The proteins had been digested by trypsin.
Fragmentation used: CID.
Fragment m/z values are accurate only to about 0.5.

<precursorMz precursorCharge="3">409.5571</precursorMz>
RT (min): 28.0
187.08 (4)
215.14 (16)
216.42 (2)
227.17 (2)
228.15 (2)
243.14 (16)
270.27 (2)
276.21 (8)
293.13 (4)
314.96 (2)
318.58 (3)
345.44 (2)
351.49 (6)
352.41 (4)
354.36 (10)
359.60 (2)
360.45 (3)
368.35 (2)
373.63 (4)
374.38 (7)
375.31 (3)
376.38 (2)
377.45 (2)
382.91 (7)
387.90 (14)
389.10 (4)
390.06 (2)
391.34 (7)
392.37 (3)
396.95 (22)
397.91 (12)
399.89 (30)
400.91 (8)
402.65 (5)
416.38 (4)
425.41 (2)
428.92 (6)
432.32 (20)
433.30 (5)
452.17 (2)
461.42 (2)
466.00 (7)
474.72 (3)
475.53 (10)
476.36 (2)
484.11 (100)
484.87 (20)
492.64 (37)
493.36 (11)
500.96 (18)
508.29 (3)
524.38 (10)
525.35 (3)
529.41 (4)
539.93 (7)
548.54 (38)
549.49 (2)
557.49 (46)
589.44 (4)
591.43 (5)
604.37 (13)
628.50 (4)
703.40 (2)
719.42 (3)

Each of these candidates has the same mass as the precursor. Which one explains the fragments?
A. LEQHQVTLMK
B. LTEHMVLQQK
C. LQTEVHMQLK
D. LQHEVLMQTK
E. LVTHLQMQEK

Pick A, LEQHQVTLMK. Matching the b and y ions to the spectrum gives 12 for A, 4 for B, 5 for C, 6 for D and 4 for E.

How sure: high, 99%
Peak identities: y3 (391.34) | y5 (591.43) | y6 (719.42) | y9++ (557.49) | b2 (243.14) | b4 (508.29) | b8++ (475.53) | y9-H2O++ (548.54) | b3-NH3 (354.36) | a2 (215.14) | y8++ or y4 (492.64) | y3 isotope (392.37)